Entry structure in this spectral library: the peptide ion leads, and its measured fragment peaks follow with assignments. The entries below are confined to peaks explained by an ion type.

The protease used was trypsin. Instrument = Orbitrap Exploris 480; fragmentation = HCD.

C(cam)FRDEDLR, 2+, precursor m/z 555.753
(102.055,2)(imm. E) (133.043,4)(a1+) (158.093,3)(y1-NH3+)
(175.119,12)(y1+) (271.177,3)(y2-NH3+) (280.111,5)(a2+)
(288.203,100)(y2+) (532.275,3)(y4+) (547.236,9)(precursor-NH3++)
(579.236,4)(b4+) (647.301,3)(y5+) (708.271,2)(b5+)
(786.374,4)(y6-NH3+) (806.275,4)(b6-NH3+) (823.304,93)(b6+)
(936.383,4)(b7+)
Assignment confidence: 0.99

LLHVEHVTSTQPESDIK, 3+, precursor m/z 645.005
(101.071,18)(imm. Q) (110.071,25)(imm. H) (129.102,26)(y1-H2O+)
(130.086,9)(y1-NH3+) (147.113,21)(y1+) (199.180,31)(a2+)
(227.175,8)(b2+) (260.197,31)(y2+) (344.679,12)(y6++)
(364.234,17)(b3+) (365.203,21)(b6++) (414.740,11)(b7++)
(429.161,27)(internal PESD) (462.257,10)(y4+) (465.263,21)(b8++)
(550.297,10)(b10-H2O++) (569.617,11)(y15+++) (614.325,10)(b11-H2O++)
(623.335,12)(b11++) (639.332,10)(precursor-NH3+++) (688.351,100)(y6+)
(729.404,30)(b6+) (785.388,8)(y14++) (799.387,12)(y7-NH3+)
(816.411,8)(y7+) (828.479,12)(b7+) (853.921,27)(y15++)
(917.458,12)(y8+) (1004.489,26)(y9+) (1105.538,32)(y10+)
(1245.662,8)(b11+)
Assignment confidence: 0.99

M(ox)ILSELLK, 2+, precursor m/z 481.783
(102.055,11)(imm. E) (104.053,12)(imm. M) (129.102,95)(y1-H2O+)
(130.086,34)(y1-NH3+) (147.113,53)(y1+) (197.128,10)(b2-CH4SO+)
(233.132,100)(a2+) (260.196,20)(y2+) (261.127,26)(b2+)
(312.154,11)(internal LSE-H2O) (330.165,14)(internal LSE) (373.283,9)(y3+)
(374.209,13)(b3+) (443.249,14)(internal ILSE) (449.785,74)(precursor-CH4SO++)
(473.273,14)(precursor-NH3++) (589.357,45)(y5+) (639.373,10)(b6-CH4SO+)
(702.440,88)(y6+) (815.526,11)(y7+)
Assignment confidence: 0.99

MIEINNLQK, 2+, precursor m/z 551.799
(101.071,4)(imm. Q) (102.055,8)(imm. E) (104.053,30)(imm. M)
(129.102,26)(y1-H2O+) (130.087,3)(y1-NH3+) (147.113,6)(y1+)
(215.139,5)(internal IE-CO) (217.137,100)(a2+) (229.093,4)(internal NN)
(243.134,4)(internal IE) (245.131,19)(b2+) (257.161,2)(y2-H2O+)
(258.144,4)(y2-NH3+) (275.171,5)(y2+) (342.176,5)(internal INN)
(374.174,7)(b3+) (388.256,5)(y3+) (471.220,4)(internal EINN)
(502.298,4)(y4+) (616.340,13)(y5+) (729.424,19)(y6+)
(840.457,7)(y7-H2O+) (858.467,58)(y7+) (971.549,11)(y8+)
Assignment confidence: 0.99

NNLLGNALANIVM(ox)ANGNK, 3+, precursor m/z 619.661
(129.102,100)(y1-H2O+) (130.086,23)(y1-NH3+) (147.112,90)(y1+)
(229.092,58)(b2+) (243.107,24)(internal GNA) (341.216,59)(internal NLL)
(342.176,55)(b3+) (503.256,25)(y5+) (650.294,42)(y6+)
(680.340,39)(b7-NH3+) (685.363,28)(y7-CH4SO+) (697.360,43)(b7+)
(749.357,73)(y7+) (995.517,23)(b10+) (1047.522,34)(y10+)
Assignment confidence: 0.99

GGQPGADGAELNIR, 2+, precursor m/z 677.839
(101.071,23)(imm. Q) (115.050,11)(b2+) (129.066,2)(internal GA)
(155.081,6)(internal PG) (175.119,6)(y1+) (186.087,2)(internal GQ)
(215.114,4)(a3+) (226.118,5)(internal QP) (243.109,10)(b3+)
(288.202,3)(y2+) (341.145,12)(internal PGAD) (402.247,3)(y3+)
(468.219,3)(b6+) (515.329,6)(y4+) (547.782,5)(y11-H2O++)
(556.788,100)(y11++) (611.812,6)(y12-H2O++) (644.373,7)(y5+)
(668.832,3)(precursor-H2O++) (669.321,2)(precursor-NH3++) (715.406,4)(y6+)
(772.431,25)(y7+) (887.458,21)(y8+) (958.495,9)(y9+)
(1015.516,18)(y10+) (1095.546,2)(y11-NH3+) (1112.568,53)(y11+)
Assignment confidence: 0.99